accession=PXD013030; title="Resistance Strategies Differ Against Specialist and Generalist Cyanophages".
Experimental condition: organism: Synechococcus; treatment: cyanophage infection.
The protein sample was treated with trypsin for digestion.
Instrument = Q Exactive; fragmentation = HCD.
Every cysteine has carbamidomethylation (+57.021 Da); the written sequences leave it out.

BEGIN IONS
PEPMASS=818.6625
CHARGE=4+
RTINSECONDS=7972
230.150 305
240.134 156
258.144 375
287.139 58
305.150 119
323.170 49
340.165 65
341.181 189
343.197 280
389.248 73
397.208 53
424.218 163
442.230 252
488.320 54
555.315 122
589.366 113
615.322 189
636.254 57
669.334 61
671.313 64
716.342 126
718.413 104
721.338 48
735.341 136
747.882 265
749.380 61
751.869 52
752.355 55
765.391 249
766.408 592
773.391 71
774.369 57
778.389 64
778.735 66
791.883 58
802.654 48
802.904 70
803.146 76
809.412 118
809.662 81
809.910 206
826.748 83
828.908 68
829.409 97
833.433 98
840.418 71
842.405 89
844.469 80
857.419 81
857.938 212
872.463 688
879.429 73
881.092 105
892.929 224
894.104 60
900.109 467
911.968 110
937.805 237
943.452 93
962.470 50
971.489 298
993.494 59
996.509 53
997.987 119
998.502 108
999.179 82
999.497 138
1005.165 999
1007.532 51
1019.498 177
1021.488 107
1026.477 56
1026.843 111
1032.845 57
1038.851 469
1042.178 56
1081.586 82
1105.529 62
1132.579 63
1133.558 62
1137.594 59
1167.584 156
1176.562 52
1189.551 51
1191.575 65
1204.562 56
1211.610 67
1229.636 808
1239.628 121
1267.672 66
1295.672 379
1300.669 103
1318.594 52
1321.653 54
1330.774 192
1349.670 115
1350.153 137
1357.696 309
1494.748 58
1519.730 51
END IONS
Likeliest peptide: unidentified